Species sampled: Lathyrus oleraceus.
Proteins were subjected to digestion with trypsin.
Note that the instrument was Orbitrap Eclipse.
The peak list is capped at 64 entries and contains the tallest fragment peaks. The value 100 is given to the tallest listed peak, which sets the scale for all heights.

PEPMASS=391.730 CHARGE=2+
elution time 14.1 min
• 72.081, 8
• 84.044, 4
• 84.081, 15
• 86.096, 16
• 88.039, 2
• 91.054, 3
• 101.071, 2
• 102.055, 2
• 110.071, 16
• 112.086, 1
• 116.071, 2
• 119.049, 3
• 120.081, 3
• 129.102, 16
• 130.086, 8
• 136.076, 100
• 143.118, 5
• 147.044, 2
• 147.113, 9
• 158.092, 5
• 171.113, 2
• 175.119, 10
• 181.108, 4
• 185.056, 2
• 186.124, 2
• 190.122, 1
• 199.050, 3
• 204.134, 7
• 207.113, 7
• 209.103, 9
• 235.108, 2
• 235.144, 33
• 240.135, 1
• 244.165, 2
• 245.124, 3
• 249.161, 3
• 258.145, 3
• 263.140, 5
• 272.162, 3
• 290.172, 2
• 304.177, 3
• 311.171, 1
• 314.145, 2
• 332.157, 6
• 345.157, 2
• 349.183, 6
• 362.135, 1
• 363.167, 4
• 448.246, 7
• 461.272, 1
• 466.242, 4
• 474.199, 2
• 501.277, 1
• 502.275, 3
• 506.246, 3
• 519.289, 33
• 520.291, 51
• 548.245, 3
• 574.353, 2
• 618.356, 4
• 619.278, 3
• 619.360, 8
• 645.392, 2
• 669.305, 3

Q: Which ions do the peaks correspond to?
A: 147.113 (y1 +K), 204.134 (y2 +G), 461.272 (y5 +GSI), 574.353 (y6 +L), 645.392 (y7 +A), 209.103 (b2 +HA), 466.242 (b5 +LGS), 129.102 (y1-H2O), 130.086 (y1-NH3), 186.124 (y2-H2O), 304.177 (b3-H2O), 181.108 (a2), 84.081 (Imm-K-NH3), 86.096 (Imm-L/I), 110.071 (Imm-H)

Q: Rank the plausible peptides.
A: HALGSIGK
Estimated confidence: near certain, 99%
Could also be: none

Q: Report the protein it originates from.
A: Inactive ATP-dependent zinc metalloprotease FTSHI 4 (KIW84_051984, A0A9D4WMH4, Pisum sativum), residues 279 to 286.

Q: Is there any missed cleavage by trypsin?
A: Missed cleavages: none.

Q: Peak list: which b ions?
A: b2 and b5.

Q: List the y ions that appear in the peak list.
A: y1, y2, y5, y6 and y7.